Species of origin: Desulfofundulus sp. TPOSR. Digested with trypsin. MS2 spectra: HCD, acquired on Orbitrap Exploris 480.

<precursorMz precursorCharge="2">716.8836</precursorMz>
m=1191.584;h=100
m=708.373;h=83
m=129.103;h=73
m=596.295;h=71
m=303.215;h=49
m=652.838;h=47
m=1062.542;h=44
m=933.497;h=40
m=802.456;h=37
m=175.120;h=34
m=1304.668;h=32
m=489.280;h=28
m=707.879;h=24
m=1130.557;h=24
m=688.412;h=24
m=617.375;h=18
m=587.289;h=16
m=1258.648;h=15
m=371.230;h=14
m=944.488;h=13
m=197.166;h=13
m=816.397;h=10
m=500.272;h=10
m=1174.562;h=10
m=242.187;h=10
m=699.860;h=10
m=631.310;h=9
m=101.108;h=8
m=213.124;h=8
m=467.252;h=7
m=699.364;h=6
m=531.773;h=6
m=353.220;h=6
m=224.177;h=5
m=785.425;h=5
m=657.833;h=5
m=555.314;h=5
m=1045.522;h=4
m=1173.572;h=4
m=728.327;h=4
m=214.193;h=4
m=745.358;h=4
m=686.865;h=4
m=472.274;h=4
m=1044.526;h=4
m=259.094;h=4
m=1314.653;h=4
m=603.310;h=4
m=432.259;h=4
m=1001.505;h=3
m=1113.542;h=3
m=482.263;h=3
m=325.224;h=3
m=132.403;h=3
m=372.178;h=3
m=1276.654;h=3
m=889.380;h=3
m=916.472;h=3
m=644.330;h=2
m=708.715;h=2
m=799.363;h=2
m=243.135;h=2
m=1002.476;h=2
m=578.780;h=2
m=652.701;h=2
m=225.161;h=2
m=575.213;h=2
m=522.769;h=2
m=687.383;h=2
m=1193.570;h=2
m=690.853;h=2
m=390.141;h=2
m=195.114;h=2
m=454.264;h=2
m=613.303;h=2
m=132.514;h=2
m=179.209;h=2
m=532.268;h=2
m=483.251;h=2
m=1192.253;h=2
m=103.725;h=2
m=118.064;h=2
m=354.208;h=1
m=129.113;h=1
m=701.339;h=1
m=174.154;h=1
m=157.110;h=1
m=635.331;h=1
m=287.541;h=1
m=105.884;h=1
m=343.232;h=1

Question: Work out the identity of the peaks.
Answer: 101.108 a_1; 129.113 immonium R; 157.110 y_1-18; 175.120 y_1; 214.193 a_2; 224.177 b_2-18; 225.161 b_2-17; 242.187 b_2; 243.135 internal IE; 259.094 internal EE; 303.215 y_2; 343.232 a_3; 353.220 b_3-18; 354.208 b_3-17; 371.230 b_3; 372.178 internal IEE; 432.259 y_3; 467.252 y_8^2; 482.263 b_4-18; 483.251 b_4-17; 489.280 y_4; 500.272 b_4; 522.769 y_9-18^2; 531.773 y_9^2; 587.289 y_10-18^2; 596.295 y_10^2; 613.303 b_5-18; 617.375 y_5; 631.310 b_5; 644.330 y_11-17^2; 652.838 y_11^2; 688.412 y_6; 707.879 precursor-18^2; 708.373 precursor-17^2; 728.327 b_6-17; 745.358 b_6; 785.425 y_7-17; 799.363 b_7-17; 802.456 y_7; 816.397 b_7; 916.472 y_8-17; 933.497 y_8; 944.488 b_8; 1001.505 b_9; 1044.526 y_9-18; 1045.522 y_9-17; 1062.542 y_9; 1130.557 b_10; 1173.572 y_10-18; 1174.562 y_10-17; 1191.584 y_10; 1258.648 b_11; 1304.668 y_11

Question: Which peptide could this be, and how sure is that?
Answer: KIEEMNAKGEKR - 99%

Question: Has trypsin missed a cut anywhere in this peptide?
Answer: 3 skipped, after K1, K8 and K11.